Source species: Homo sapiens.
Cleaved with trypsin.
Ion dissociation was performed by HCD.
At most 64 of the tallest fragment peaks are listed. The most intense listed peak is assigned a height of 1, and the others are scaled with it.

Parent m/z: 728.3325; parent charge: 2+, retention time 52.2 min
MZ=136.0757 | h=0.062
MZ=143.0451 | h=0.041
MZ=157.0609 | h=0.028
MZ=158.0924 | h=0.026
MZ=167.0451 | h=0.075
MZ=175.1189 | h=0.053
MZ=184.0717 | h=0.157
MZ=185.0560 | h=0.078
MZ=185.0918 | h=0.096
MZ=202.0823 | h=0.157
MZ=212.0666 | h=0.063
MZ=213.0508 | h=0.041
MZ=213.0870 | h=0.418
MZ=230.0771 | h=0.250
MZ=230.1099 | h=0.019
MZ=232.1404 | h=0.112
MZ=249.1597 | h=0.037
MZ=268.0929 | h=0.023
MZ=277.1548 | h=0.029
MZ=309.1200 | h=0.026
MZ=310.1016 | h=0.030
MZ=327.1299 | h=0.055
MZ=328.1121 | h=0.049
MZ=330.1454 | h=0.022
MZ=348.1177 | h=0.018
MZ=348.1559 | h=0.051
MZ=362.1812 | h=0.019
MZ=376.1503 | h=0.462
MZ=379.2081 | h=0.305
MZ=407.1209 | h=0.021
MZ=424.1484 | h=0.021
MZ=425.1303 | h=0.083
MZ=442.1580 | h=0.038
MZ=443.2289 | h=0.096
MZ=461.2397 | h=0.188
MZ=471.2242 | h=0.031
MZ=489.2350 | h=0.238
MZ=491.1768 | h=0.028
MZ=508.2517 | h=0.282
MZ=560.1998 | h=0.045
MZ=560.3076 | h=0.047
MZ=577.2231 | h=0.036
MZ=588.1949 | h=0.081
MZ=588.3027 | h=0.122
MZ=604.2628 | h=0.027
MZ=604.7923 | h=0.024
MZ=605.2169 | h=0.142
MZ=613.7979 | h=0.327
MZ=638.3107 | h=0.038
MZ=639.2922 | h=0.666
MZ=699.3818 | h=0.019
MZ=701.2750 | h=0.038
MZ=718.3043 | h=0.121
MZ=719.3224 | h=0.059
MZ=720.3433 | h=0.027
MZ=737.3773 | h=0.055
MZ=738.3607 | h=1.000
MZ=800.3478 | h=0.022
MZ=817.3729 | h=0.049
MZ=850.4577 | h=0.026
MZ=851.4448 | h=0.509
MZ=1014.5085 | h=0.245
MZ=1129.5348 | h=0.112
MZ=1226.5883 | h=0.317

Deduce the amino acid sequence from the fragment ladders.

With m/z 728.3325 and charge 2+, the precursor has a neutral mass of 1454.650 Da.

y series (read from the C-terminus; start 19.018, water plus a proton):
y1 175.1189: +156.1011 = R
y2 232.1404: +57.0215 = G
y3 379.2081: +147.0677 = F
y4 508.2517: +129.0436 = a gap consistent with E
y5 639.2922: +131.0405 = M
y6 738.3607: +99.0685 = V
y7 851.4448: +113.0841 = L/I
y8 1014.5085: +163.0637 = Y
y9 1129.5348: +115.0263 = D
y10 1226.5883: +97.0535 = P
Remaining mass between the last y ion and MH+: 229.07 = a gap that fits D + N (order open)

Reading from the N-terminal end, the b series starts at a proton (1.007):
b2 230.0771: +229.0698 = a gap that fits D + N (order open)
b3 327.1299: +97.0528 = P
b4 442.1580: +115.0281 = D
b5 605.2169: +163.0589 = Y
b6 718.3043: +113.0874 = L/I
b7 817.3729: +99.0686 = V

Partial sequence: (229.0698 Da)PDYLVM(129.0436 Da)FGR. L is written for L/I.

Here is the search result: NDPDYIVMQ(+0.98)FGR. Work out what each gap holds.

ND accounts for the 229.0698 gap (calc. 229.070).
Q(+0.98) accounts for the 129.0436 gap (calc. 129.043).
Its calculated mass is 1454.650 Da, and the precursor gives 1454.650.

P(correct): 99%
Peak annotations:
136.08,imm Y
158.09,y1-NH3
175.12,y1
185.09,int(DP-CO)
202.08,a2
212.07,b2-H2O
213.05,b2-NH3
213.09,int(DP)
230.08,b2
232.14,y2
249.16,int(YI-CO)
277.15,int(YI)
309.12,b3-H2O
310.10,b3-NH3
327.13,b3
328.11,int(DPD)
362.18,y3-NH3
376.15,int(PDY)
379.21,y3
424.15,b4-H2O
425.13,b4-NH3
442.16,b4
489.24,int(PDYI)
491.18,int(DPDY)
508.25,y4
577.22,a5
588.19,b5-NH3
588.30,int(PDYIV)
604.79,y10-H2O²⁺
605.22,b5
613.80,y10²⁺
639.29,y5
701.28,b6-NH3
718.30,b6
719.32,parent-H2O²⁺
738.36,y6
800.35,b7-NH3
817.37,b7
851.44,y7
1014.51,y8
1129.53,y9
1226.59,y10